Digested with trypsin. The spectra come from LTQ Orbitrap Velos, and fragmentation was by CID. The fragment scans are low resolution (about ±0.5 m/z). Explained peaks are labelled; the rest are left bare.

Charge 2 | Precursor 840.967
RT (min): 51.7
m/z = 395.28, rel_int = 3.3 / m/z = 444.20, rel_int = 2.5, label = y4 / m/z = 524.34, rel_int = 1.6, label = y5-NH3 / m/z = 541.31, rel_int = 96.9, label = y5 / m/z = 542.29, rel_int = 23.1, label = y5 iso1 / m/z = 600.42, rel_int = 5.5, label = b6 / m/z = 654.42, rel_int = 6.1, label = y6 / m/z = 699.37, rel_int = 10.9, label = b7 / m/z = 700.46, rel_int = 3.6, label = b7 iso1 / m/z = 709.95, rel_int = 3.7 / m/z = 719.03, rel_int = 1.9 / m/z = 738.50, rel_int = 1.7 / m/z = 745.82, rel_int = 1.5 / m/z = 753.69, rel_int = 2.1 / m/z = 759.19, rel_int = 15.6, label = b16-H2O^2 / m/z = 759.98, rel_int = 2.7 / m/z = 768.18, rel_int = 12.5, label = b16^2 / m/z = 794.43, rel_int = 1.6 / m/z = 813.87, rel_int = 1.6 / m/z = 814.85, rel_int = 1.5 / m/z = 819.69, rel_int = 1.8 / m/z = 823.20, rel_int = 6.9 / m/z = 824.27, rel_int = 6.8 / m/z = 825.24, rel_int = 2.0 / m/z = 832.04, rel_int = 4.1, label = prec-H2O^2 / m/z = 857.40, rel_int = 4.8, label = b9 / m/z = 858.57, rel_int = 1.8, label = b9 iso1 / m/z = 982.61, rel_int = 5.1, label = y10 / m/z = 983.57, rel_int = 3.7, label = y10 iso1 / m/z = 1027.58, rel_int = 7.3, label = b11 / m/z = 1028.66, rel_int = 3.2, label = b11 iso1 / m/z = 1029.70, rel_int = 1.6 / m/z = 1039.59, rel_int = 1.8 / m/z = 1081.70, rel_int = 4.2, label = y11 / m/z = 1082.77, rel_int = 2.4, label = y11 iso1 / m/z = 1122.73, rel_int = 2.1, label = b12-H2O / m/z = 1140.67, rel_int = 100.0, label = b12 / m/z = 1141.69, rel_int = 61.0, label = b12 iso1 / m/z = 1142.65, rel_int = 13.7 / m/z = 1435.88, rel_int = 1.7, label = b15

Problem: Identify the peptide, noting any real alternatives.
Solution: RDASAVVGTGLLPPTVQ (very high, 99%)

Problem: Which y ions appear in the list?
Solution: y4, y5, y6, y10 and y11.

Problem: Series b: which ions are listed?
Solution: b6, b7, b9, b11, b12, b15 and b16.